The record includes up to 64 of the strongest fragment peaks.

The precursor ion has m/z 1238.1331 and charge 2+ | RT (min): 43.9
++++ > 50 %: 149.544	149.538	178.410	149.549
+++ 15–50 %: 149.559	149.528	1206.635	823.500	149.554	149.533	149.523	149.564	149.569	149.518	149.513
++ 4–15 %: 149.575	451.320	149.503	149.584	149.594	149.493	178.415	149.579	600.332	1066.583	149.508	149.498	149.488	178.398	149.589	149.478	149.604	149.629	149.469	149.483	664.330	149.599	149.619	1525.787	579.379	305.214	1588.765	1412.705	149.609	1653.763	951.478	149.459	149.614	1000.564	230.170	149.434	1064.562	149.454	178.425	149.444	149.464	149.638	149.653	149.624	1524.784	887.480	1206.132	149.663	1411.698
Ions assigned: [(451.320, "y1"), (579.379, "y2"), (823.500, "y4"), (1066.583, "y7"), (1411.698, "y10"), (1524.784, "y11"), (664.330, "b3"), (951.478, "b6"), (1064.562, "b7"), (600.332, "b3-CH4SO"), (887.480, "b6-CH4SO"), (1000.564, "b7-CH4SO"), (1588.765, "b13-CH4SO"), (1206.132, "precursor-CH4SO^2+"), (305.214, "whole tag"), (1412.705, "y10 iso1"), (1525.787, "y11 iso1")]
Proposed sequence: [+304.2071]-PM[+15.9949]DTSVLSEEGGEPFQK[+304.2071] (confidence 0.85)
Formula: C95[13C]14H173N21[15N]4O37S
Theoretical neutral mass: 2474.2496 Da
Mass error: +0.8 ppm
Intensity explained: 15%
Organism: Homo sapiens
Residues whose order the peaks leave open: P1-D3, T4-V6, S8-E10, G11-E13, P14-F15

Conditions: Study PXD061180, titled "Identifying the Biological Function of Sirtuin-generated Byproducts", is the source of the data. The sample derives from Homo sapiens. Experimental condition: strain: HCT116; material: cell lysate; extract: soluble fraction after 48-58 °C heat gradient; multiplexed treatments: water control, O-acetyl-ADP-ribose, ADP-ribose, nicotinamide, NAD, AMP (1 mM each). Protein cleavage by trypsin. Acquisition: HCD on Orbitrap Fusion Lumos.